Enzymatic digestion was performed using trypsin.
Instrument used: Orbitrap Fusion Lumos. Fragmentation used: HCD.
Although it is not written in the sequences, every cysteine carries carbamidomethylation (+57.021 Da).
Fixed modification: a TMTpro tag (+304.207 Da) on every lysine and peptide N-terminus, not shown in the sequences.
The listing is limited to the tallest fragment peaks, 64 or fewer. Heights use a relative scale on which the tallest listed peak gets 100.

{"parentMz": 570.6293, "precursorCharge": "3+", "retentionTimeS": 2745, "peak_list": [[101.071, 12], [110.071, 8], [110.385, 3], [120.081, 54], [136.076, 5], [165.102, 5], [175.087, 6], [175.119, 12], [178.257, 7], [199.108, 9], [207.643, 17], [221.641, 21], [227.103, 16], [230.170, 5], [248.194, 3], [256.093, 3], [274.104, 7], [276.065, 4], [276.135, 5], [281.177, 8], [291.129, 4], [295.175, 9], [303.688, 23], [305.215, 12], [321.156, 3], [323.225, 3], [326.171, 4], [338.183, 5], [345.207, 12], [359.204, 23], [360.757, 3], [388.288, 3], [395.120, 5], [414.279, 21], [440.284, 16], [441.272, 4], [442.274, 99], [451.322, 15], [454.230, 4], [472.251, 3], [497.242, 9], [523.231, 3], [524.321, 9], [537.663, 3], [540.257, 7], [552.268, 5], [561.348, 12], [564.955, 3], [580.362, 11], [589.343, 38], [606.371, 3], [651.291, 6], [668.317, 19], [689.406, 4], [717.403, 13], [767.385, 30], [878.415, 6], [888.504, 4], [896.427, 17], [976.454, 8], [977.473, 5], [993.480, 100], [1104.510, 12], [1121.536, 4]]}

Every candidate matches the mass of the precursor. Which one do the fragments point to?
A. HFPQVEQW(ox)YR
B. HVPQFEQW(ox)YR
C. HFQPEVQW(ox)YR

C, namely HFQPEVQW(ox)YR. Series b and y, matched ions: 10 for A, 6 for B and 16 for C.

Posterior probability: 0.90
Fragment assignments: 101.071 -> immonium Q; 110.071 -> immonium H; 120.081 -> immonium F; 136.076 -> immonium Y; 175.119 -> y1; 199.108 -> internal PE-CO; 221.641 -> b1(2+); 227.103 -> internal PE; 276.135 -> internal FQ; 295.175 -> b2(2+); 305.215 -> tag ion; 321.156 -> y2-NH3; 326.171 -> internal PEV; 338.183 -> y2; 359.204 -> b3(2+); 414.279 -> a1; 442.274 -> b1; 454.230 -> internal QPEV; 472.251 -> b5(2+); 497.242 -> y7(2+); 523.231 -> y3-NH3; 540.257 -> y3; 552.268 -> y8-H2O(2+); 561.348 -> a2; 564.955 -> p-NH3(3+); 589.343 -> b2; 651.291 -> y4-NH3; 668.317 -> y4; 689.406 -> a3; 717.403 -> b3; 767.385 -> y5; 878.415 -> y6-H2O; 896.427 -> y6; 976.454 -> y7-NH3; 993.480 -> y7; 1104.510 -> y8-NH3; 1121.536 -> y8